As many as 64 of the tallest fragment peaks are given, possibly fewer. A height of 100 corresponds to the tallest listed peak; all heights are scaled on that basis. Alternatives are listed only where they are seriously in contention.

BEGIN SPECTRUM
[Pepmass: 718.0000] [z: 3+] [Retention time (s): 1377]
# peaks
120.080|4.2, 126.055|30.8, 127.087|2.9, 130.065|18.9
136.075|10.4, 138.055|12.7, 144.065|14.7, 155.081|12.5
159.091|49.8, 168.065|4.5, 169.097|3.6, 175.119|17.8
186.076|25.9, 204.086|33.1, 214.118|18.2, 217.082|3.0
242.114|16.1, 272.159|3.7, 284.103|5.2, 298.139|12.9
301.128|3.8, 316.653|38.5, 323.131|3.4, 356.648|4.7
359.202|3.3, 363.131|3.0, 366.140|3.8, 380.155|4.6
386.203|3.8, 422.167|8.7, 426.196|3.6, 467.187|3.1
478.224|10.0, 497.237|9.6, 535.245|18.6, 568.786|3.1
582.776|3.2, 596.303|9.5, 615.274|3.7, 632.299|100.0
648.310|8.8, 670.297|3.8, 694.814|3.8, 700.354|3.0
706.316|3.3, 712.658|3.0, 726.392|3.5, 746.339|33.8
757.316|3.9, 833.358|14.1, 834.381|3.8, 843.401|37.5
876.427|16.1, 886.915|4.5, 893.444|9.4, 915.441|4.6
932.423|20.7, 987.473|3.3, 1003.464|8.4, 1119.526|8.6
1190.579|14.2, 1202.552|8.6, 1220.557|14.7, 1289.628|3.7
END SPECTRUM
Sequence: [-17.0265]-QNPGSPRPGSTGTWNPGSSER (confidence 0.99)
Modified residues: cyclisation to pyroglutamate on the N-terminus | Molecular formula: C89H134N30O33 | Mass error: +2.4 ppm | Intensity explained: 55% | Taxon: Homo sapiens | Order taken from the database: Q1-P3, P6-G12, S18-E20
Annotation: 127.087 -> int. PG-CO, 155.081 -> int. PG, 159.091 -> immonium W, 175.119 -> y1, 217.082 -> int. SE, 242.114 -> int. PGS, 301.128 -> int. WN, 316.653 -> y6++, 323.131 -> b3, 363.131 -> b4-NH3, 380.155 -> b4, 467.187 -> b5, 478.224 -> y4, 535.245 -> y5, 615.274 -> y6-NH3, 632.299 -> y6, 694.814 -> b14-H2O++, 746.339 -> y7, 843.401 -> y16++, 886.915 -> y17++, 915.441 -> y18++, 932.423 -> y8, 1119.526 -> b12, 1202.552 -> b13-H2O, 1220.557 -> b13

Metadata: Taxon: Homo sapiens. Experimental condition: material: urine; clinical group: healthy; extract: protein fraction (ultrafiltration retentate, digested); fraction: fraction 3-5; method: LC-MS/MS, Q Exactive. Precursors were fragmented using HCD.